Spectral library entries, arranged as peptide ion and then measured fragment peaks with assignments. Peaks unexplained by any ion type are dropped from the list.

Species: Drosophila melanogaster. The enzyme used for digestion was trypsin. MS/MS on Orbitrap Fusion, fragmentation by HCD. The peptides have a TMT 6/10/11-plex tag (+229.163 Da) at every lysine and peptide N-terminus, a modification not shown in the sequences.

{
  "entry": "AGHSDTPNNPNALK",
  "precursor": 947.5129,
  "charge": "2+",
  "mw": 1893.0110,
  "mz_array": [195.088, 212.103, 230.170, 273.213, 283.140, 301.207, 326.146, 330.234, 358.229, 376.276, 467.293, 489.360, 495.288, 505.249, 554.325, 560.398, 562.271, 582.320, 599.347, 608.280, 657.414, 674.441, 679.337, 697.347, 754.464, 770.401, 771.494, 780.385, 798.396, 868.511, 885.537, 938.509, 939.004, 999.581, 1009.492, 1079.607, 1095.539, 1096.633, 1105.525, 1106.512, 1123.534, 1180.655, 1197.681, 1312.708, 1334.631, 1399.740, 1405.668, 1518.752],
  "intensity_array": [4, 6, 63, 11, 6, 17, 8, 3, 21, 52, 24, 26, 29, 3, 7, 19, 7, 14, 4, 3, 4, 6, 5, 100, 3, 13, 67, 10, 34, 4, 13, 8, 14, 4, 11, 5, 5, 31, 3, 3, 27, 4, 13, 3, 6, 5, 4, 3],
  "label": ["int(GH)", "int(PN)", "cleaved tag", "a1", "int(PNA)", "b1", "int(PNN)", "a2", "b2", "y1", "a3", "y2", "b3", "b8++", "a4", "y3", "b9++", "b4", "y9++", "int(PNNPNA)", "y4-NH3", "y4", "b5-H2O", "b5", "y5-NH3", "a6", "y5", "b6-H2O", "b6", "y6-NH3", "y6", "p-H2O++", "p-NH3++", "y7", "b8", "y8-NH3", "a9", "y8", "b9-H2O", "b9-NH3", "b9", "y9-NH3", "y9", "y10", "b11", "y11", "b12", "b13"]
}
Confidence: 99%

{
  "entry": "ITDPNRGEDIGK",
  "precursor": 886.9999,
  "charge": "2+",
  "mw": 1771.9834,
  "mz_array": [230.170, 315.259, 343.254, 368.204, 376.275, 433.297, 444.301, 502.290, 541.318, 546.381, 554.268, 559.328, 598.832, 599.324, 607.838, 614.311, 661.408, 669.295, 847.472, 877.993, 878.486, 926.525, 1112.590, 1197.642, 1210.589, 1214.668, 1227.616, 1430.743],
  "intensity_array": [34, 7, 8, 2, 7, 10, 3, 2, 2, 27, 3, 43, 2, 4, 100, 6, 5, 23, 9, 3, 17, 3, 2, 7, 3, 29, 17, 2],
  "label": ["cleaved tag", "a1", "b1", "int(PNR)", "y1", "y2", "b2", "y7++", "b3-H2O", "y3", "int(PNRGE)", "b3", "y9-H2O++", "y9-NH3++", "y9++", "b9++", "y4", "int(PNRGED)", "y6", "p-H2O++", "p-NH3++", "b6", "b8", "y9-NH3", "b9-NH3", "y9", "b9", "y11"]
}
Confidence: 99%

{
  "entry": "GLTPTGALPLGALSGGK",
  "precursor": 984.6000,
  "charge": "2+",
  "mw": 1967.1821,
  "mz_array": [183.149, 211.144, 230.170, 256.129, 259.197, 268.165, 287.191, 327.166, 339.202, 372.281, 376.275, 400.275, 433.297, 440.250, 452.287, 473.328, 483.313, 490.319, 501.323, 577.351, 671.429, 690.435, 699.424, 756.445, 761.472, 799.489, 818.494, 827.483, 912.572, 931.578, 940.567, 1010.620, 1028.630, 1141.715, 1150.703, 1207.726, 1208.727, 1212.750, 1213.754, 1269.774, 1270.776, 1278.762, 1279.766, 1467.873, 1468.876],
  "intensity_array": [4, 3, 70, 3, 6, 7, 33, 14, 11, 35, 19, 65, 16, 8, 5, 29, 8, 33, 95, 47, 6, 26, 12, 24, 13, 26, 37, 66, 12, 8, 50, 5, 100, 12, 5, 3, 4, 3, 4, 7, 7, 4, 5, 13, 22],
  "label": ["int(LP-CO)", "int(LP)", "cleaved tag", "int(PTG)", "a1", "int(PLG)", "b1", "int(PTGA)", "int(GALP)", "a2", "y1", "b2", "y2", "int(PTGAL)", "int(PLGAL)", "a3", "b3-H2O", "y3", "b3", "y4", "a5", "y5", "b5", "b6", "y6", "a7", "y7", "b7", "a8", "y8", "b8", "y9-H2O", "y9", "y10", "b10", "b11", "b11 13C", "y11", "y11 13C", "y12", "y12 13C", "b12", "b12 13C", "y14", "y14 13C"]
}
Confidence: 99%

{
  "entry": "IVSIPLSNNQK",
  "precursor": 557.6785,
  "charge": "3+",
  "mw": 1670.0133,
  "mz_array": [183.149, 201.123, 202.082, 211.144, 230.170, 244.157, 280.165, 298.176, 315.259, 343.254, 376.275, 442.322, 486.324, 487.307, 501.359, 504.334, 506.784, 511.344, 515.299, 529.354, 601.350, 614.443, 618.377, 624.428, 642.438, 715.393, 732.420, 739.491, 802.425, 819.452, 824.581, 852.576, 915.509, 921.597, 932.536, 939.607, 1012.562],
  "intensity_array": [15, 2, 3, 8, 28, 2, 5, 5, 5, 13, 47, 17, 3, 10, 4, 21, 3, 24, 2, 83, 7, 18, 17, 32, 100, 8, 12, 3, 20, 19, 2, 9, 5, 3, 3, 2, 2],
  "label": ["int(IP-CO)", "int(SI)", "int(SN)", "int(IP)", "cleaved tag", "y2-NH3++", "int(SIP-H2O)", "int(SIP)", "a1", "b1", "y1", "b2", "y2-H2O", "y2-NH3", "a3", "y2", "y7-NH3++", "b3-H2O", "y7++", "b3", "y3-NH3", "a4", "y3", "b4-H2O", "b4", "y4-NH3", "y4", "b5", "y5-NH3", "y5", "a6", "b6", "y6-NH3", "b7-H2O", "y6", "b7", "y7-NH3"]
}
Confidence: 99%

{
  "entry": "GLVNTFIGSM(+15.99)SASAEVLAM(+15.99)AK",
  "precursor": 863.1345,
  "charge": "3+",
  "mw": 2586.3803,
  "mz_array": [120.081, 159.076, 217.064, 229.118, 230.170, 235.075, 287.191, 288.118, 372.280, 376.275, 400.275, 447.312, 499.344, 530.349, 594.348, 601.387, 613.386, 665.385, 686.441, 696.424, 714.434, 714.471, 778.469, 813.540, 833.508, 843.493, 861.503, 877.538, 942.582, 946.591, 974.587, 1013.619, 1031.608, 1100.643, 1118.638],
  "intensity_array": [38, 9, 12, 7, 98, 10, 10, 8, 11, 100, 17, 62, 22, 43, 28, 66, 32, 41, 10, 14, 62, 53, 26, 20, 23, 11, 100, 14, 16, 13, 91, 10, 35, 17, 24],
  "label": ["F immonium", "int(SA)", "int(SM(+15.99)-H2O)", "int(EV)", "cleaved tag", "int(SM(+15.99))", "b1", "int(SAE)", "a2", "y1", "b2", "y2", "b3", "y3-CH4SO", "y3", "y4-CH4SO", "b4", "y4", "a5", "b5-H2O", "b5", "y5-CH4SO", "y5", "y6-CH4SO", "a6", "b6-H2O", "b6", "y6", "y7-CH4SO", "a7", "b7", "y8-CH4SO", "b8", "y9-CH4SO", "b9"]
}
Confidence: 99%